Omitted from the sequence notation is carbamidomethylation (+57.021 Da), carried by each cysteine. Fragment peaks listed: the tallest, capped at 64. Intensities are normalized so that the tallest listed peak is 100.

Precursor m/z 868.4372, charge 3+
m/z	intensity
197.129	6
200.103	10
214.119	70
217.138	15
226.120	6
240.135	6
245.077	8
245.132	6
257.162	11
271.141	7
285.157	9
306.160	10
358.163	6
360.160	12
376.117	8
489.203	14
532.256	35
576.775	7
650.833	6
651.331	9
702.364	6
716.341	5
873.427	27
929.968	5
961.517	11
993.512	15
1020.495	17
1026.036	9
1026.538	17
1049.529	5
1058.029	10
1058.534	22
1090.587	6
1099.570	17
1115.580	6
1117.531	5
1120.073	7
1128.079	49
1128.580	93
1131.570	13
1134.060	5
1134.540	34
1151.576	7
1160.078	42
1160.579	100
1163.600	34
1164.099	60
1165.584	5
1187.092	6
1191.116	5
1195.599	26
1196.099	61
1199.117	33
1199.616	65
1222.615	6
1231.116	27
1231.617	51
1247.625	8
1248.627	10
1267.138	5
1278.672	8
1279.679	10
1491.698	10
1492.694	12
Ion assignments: 1160.579 -> y20++ iso1, 1128.580 -> y20-CH4SO++ iso1, 214.119 -> b3, 1199.616 -> y22-CH4SO++ iso1, 1196.099 -> y21++ iso1, 1164.099 -> y21-CH4SO++ iso1, 1231.617 -> y22++ iso1, 1128.079 -> y20-CH4SO++, 1160.078 -> y20++, 1163.600 -> y21-CH4SO++, 1199.117 -> y22-CH4SO++, 1231.116 -> y22++, 1195.599 -> y21++, 1058.534 -> y18++ iso1, 1099.570 -> y19-CH4SO++, 1026.538 -> y18-CH4SO++ iso1, 993.512 -> y17++, 1131.570 -> y19++, 961.517 -> y17-CH4SO++, 257.162 -> a4, 1058.029 -> y18++, 285.157 -> b4, 1026.036 -> y18-CH4SO++, 1090.587 -> y10-CH4SO, 1187.092 -> y21-NH3++, 1049.529 -> y18-NH3++, 716.341 -> y6
ID: AAAAGFEKGIDRFDEPVLSM(ox)RPLD(-h2o)
Certainty: very weak
Could also be: AAAAGFEKGIDRFDE(-h2o)PVLSM(ox)RPLD (very weak); AAAAGFEKGIDRFDEPVLS(-h2o)M(ox)RPLD (very weak); AAAAGFEKGID(-h2o)RFDEPVLSM(ox)RPLD (very weak)
The doubt is over which residue is modified.

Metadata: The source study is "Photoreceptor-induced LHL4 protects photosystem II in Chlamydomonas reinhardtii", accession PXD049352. Taxon: Chlamydomonas reinhardtii. Digestion: trypsin. Instrument: Orbitrap Exploris 480.